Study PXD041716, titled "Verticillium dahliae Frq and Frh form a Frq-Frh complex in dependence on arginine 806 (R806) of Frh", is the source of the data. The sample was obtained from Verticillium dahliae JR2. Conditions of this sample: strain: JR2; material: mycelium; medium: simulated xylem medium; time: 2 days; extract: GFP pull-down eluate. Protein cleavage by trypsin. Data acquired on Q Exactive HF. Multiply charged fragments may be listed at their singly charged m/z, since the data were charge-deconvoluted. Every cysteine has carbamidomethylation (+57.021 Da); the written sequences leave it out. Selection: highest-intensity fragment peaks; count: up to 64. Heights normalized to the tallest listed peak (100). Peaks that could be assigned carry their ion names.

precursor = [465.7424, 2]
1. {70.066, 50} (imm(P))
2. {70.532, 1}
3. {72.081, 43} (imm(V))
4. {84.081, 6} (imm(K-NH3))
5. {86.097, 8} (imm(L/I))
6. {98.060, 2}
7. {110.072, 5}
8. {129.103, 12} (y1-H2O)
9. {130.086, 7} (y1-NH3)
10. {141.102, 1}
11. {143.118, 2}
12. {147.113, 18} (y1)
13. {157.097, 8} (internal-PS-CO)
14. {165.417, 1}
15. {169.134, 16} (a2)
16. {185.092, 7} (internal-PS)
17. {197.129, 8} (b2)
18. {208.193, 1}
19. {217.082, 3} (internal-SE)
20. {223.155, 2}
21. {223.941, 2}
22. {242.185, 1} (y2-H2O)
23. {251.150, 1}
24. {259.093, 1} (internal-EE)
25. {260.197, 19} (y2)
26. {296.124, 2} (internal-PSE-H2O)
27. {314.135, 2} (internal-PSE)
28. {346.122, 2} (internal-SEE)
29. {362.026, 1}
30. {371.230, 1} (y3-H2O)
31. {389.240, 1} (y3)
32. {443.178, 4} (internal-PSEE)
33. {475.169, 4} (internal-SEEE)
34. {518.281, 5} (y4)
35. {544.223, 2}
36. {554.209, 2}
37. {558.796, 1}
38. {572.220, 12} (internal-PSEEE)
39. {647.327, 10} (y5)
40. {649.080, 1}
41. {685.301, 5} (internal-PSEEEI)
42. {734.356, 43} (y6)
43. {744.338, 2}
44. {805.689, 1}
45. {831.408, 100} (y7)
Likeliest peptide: VPSEEEIK
Estimated probability: 99%
Other possibilities: none found
Modified residues: none | Molecular formula: C40H67N9O16 | Calculated monoisotopic mass: 929.4706 Da | Precursor mass error: -0.4 ppm | Explained intensity: 94% | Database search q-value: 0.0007 | Protein match: 5-methyltetrahydropteroyltriglutamate--homocysteine S-methyltransferase (BJF96_g7492, A0A2J8FR33)